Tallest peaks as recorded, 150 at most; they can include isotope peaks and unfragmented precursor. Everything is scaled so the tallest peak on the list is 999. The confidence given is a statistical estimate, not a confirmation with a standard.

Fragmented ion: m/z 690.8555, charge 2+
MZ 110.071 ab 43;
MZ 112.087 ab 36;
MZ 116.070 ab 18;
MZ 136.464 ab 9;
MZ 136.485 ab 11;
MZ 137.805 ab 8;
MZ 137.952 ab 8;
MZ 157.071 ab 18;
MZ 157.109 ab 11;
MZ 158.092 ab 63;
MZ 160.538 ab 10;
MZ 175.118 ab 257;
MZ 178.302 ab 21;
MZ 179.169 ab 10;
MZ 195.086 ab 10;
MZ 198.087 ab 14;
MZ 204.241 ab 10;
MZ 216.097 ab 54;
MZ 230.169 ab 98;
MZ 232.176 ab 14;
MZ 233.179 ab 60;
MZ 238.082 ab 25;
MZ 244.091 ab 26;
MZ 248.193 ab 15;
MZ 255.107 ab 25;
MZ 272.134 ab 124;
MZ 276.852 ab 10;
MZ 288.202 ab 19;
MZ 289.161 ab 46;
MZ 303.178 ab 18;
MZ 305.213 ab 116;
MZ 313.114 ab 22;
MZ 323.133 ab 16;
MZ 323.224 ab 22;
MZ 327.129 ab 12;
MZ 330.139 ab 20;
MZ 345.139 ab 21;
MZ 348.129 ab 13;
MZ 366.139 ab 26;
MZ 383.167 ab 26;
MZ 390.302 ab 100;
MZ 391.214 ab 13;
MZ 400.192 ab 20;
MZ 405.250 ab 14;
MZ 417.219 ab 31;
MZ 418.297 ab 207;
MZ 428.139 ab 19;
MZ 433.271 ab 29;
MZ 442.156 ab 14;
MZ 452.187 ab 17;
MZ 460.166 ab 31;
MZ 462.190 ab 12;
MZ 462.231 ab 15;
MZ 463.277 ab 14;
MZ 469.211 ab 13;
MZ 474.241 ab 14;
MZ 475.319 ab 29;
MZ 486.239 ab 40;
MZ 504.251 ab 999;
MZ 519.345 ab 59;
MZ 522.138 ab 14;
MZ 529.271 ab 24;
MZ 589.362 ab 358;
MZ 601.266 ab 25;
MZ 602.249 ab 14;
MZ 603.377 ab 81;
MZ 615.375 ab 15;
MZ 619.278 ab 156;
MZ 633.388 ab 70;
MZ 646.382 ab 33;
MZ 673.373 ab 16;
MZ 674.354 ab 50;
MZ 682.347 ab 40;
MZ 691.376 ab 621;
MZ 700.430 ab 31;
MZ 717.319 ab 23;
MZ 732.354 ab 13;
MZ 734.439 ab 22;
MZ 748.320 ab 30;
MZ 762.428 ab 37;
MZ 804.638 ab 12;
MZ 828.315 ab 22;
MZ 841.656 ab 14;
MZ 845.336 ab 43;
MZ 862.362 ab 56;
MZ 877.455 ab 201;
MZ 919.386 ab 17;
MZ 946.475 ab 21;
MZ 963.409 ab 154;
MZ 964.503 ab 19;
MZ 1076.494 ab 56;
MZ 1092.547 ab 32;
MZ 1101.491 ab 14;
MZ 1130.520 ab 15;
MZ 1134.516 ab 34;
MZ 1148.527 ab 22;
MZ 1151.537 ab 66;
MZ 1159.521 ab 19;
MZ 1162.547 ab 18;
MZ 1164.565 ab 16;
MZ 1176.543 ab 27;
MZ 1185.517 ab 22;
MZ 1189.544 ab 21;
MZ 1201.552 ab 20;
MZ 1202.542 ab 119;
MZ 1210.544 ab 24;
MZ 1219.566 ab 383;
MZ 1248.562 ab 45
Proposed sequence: [+304.2071]-LTNEDSQNR, almost certain
Formula: C49[13C]7H94N16[15N]2O22; Monoisotopic mass: 1379.6966 Da; Mass error: -0.1 ppm; Share of listed intensity explained: 51%; Backbone bonds with an ion: 8 of 8; Protein: Filamin A-interacting protein 1-like (Filip1l, Q6P6L0); Residues: 311-319; Protein's organism: Mus musculus; Precursor neutral mass: 1379.696 Da
Assignments: y1 175.118, y2 289.161, y3 417.219, y4 504.251, y5 619.278, y6 748.320, y7 862.362, y8 963.409, b1 418.297, b2 519.345, b3 633.388, b4 762.428, b5 877.455, b7 1092.547, y1-H2O 157.109, y1-NH3 158.092, y2-NH3 272.134, y3-NH3 400.192, y4-H2O 486.239, y5-H2O 601.266, y5-NH3 602.249, y7-NH3 845.336, b3-H2O 615.375, b6-H2O 946.475, a1 390.302, a4 734.439, prec-NH3++ 682.347, int. TN-H2O 198.087, int. TN 216.097, int. NE 244.091, int. TNE-H2O 327.129, int. SQN 330.139, int. TNE 345.139, int. TNED 460.166, immonium R-NH3 112.087, whole tag 305.213

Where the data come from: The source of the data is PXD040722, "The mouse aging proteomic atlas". This one is from Mus musculus. Sample conditions: strain: C57BL/6J; genotype: wild type; mixed in run: ages 6, 15, 24 and 30 months. Digestion was done with trypsin. Instrument | Orbitrap Fusion Lumos.